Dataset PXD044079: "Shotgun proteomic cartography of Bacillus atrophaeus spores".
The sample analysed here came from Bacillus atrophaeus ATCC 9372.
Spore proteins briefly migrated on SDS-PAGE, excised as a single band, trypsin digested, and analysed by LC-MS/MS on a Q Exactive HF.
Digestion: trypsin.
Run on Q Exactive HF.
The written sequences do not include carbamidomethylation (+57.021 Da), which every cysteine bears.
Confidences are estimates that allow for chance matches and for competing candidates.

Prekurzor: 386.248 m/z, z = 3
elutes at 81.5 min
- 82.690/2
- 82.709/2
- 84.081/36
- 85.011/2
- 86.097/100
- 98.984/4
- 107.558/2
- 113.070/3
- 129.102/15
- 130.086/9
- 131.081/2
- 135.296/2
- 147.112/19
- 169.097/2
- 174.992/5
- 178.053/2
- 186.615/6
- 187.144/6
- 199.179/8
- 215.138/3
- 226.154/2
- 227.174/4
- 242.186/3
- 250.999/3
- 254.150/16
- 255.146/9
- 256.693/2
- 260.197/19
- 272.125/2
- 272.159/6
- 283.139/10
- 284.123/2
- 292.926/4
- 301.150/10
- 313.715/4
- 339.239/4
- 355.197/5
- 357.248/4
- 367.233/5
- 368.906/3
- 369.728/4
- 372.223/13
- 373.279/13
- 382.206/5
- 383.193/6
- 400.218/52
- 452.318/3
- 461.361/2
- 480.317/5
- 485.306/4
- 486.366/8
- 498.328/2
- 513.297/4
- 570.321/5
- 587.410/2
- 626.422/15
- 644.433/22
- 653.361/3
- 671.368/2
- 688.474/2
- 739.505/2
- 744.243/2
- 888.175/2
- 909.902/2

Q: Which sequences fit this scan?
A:
- KGDVLGTLILK - confident, 99%

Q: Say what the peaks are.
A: 86.10 L/I immonium, 400.22 b4, 84.08 K-NH3 immonium, 644.43 y6, 260.20 y2, 147.11 y1, 254.15 internal LGT-H2O, 626.42 y6-H2O, 129.10 y1-H2O, 373.28 y3, 372.22 a4, 283.14 b3-H2O, 301.15 b3, 130.09 y1-NH3, 199.18 internal LI-CO, 486.37 y4, 187.14 y3 2+, 272.16 internal LGT, 383.19 b4-NH3, 570.32 b6, 382.21 b4-H2O, 227.17 internal LI, 513.30 b5, 485.31 a5, 313.72 y6-H2O 2+, 215.14 internal TL, 242.19 y2-H2O, 653.36 b7-H2O, 587.41 y5, 284.12 b3-NH3, 272.13 internal GDV, 739.51 y7-H2O, 671.37 b7, 169.10 b2-NH3

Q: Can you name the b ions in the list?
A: b3, b4, b5, b6 and b7.

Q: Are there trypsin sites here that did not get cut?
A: The count is 1, after K1.

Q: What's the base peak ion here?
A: The signal at m/z 86.097 is annotated L/I immonium: the immonium ion of leucine or isoleucine.

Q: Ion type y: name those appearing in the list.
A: y1, y2, y3, y4, y5 and y6.